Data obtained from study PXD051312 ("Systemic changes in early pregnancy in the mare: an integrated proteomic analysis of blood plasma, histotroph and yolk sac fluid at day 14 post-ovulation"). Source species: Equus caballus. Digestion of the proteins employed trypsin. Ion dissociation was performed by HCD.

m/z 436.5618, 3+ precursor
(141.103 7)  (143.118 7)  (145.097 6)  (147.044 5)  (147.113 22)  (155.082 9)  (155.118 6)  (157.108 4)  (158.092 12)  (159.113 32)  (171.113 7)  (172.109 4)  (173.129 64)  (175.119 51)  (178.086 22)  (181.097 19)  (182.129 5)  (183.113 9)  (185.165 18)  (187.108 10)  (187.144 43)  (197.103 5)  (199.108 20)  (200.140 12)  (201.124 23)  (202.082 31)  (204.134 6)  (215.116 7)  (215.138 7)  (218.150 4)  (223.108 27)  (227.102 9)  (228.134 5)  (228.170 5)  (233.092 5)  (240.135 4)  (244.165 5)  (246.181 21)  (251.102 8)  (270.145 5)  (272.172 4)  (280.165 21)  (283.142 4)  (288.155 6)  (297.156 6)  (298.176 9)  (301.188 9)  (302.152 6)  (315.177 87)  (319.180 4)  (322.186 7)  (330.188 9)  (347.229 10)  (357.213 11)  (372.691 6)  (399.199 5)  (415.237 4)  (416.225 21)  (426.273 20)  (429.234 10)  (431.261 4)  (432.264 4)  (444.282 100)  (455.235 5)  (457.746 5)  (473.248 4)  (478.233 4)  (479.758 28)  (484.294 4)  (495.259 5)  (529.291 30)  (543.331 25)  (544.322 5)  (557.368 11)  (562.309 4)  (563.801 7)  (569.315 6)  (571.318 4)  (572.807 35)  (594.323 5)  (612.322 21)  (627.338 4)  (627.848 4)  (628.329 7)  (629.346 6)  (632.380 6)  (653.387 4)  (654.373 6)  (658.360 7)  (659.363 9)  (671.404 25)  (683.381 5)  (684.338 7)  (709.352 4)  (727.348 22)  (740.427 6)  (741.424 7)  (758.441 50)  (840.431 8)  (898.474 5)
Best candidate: YSVTLDGRGPSR (confident)
Precursor mass error: +0.5 ppm
Share of listed intensity explained: 30%
Backbone bonds with an ion: 8 of 11
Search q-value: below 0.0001
Precursor neutral mass: 1306.664 Da
Order taken from the database: G7-R8, G9-S11
Peak labels: {"157.108": "y1-H2O", "158.092": "y1-NH3", "175.119": "y1", "223.108": "a2", "233.092": "b2-H2O", "251.102": "b2", "270.145": "int(SVT-H2O)", "288.155": "int(SVT)", "315.177": "y6++", "372.691": "y7++", "399.199": "y4-NH3", "416.225": "y4", "429.234": "y8++", "479.758": "y9++", "529.291": "y10++", "563.801": "y11-H2O++", "572.807": "y11++", "612.322": "y6-NH3", "629.346": "y6", "727.348": "y7-NH3", "840.431": "y8-NH3"}